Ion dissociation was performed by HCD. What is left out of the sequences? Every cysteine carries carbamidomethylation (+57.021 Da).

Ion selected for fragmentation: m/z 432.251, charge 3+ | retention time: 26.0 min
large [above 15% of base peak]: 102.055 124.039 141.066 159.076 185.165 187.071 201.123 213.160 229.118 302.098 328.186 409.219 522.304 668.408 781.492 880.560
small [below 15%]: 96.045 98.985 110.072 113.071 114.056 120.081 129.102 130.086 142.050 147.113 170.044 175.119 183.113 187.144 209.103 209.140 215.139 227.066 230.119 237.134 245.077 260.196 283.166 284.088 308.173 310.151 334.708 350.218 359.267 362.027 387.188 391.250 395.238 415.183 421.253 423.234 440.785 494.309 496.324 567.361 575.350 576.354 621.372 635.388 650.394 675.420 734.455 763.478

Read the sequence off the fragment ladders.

Since the precursor at m/z 432.251 has charge 3+, its neutral mass is 1293.731 Da.

y ladder as read from the C-terminus, with water plus a proton (19.018) as the base:
y1 147.113: +128.095 = K
y2 260.196: +113.083 = L/I
y3 359.267: +99.071 = V
y4 496.324: +137.057 = H
y5 567.361: +71.037 = A
y6 668.408: +101.047 = T
y7 781.492: +113.084 = L/I
y8 880.560: +99.068 = V
From the last y ion to the whole peptide (MH+): 414.18 = an open gap

b ladder from the N-terminus, baseline proton = 1.007:
b? 187.071: +186.064 = possibly W, or A + D, or E + G (order not shown)
b? 302.098: +115.027 = D
b? 415.183: +113.085 = L/I

These steps get as far as [186.064 Da]DLVLTAHVLK, leaving the gaps open. Any L could be I.

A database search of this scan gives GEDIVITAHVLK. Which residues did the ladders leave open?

The gap of 186.064 is GE, calculated 186.064.
Its calculated mass is 1293.729 Da, and the precursor gives 1293.731.

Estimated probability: 99%
Interpreted peaks: 102.055 imm(E), 110.072 imm(H), 129.102 y(1)-H2O+, 130.086 y(1)-NH3+, 147.113 y(1)+, 159.076 a(2)+, 185.165 internal IV-CO, 187.071 b(2)+, 187.144 internal IT-CO, 201.123 internal DI-CO, 209.103 internal AH, 209.140 internal HV-CO, 213.160 internal IV, 215.139 internal IT, 227.066 internal ED-H2O, 229.118 internal DI, 237.134 internal HV, 245.077 internal ED, 260.196 y(2)+, 284.088 b(3)-H2O+, 302.098 b(3)+, 308.173 internal AHV, 310.151 internal TAH, 328.186 internal DIV, 334.708 y(6)++, 350.218 internal HVL, 359.267 y(3)+, 387.188 a(4)+, 391.250 y(7)++, 409.219 internal TAHV, 415.183 b(4)+, 421.253 internal AHVL, 423.234 internal ITAH, 440.785 y(8)++, 496.324 y(4)+, 567.361 y(5)+, 650.394 y(6)-H2O+, 668.408 y(6)+, 763.478 y(7)-H2O+, 781.492 y(7)+, 880.560 y(8)+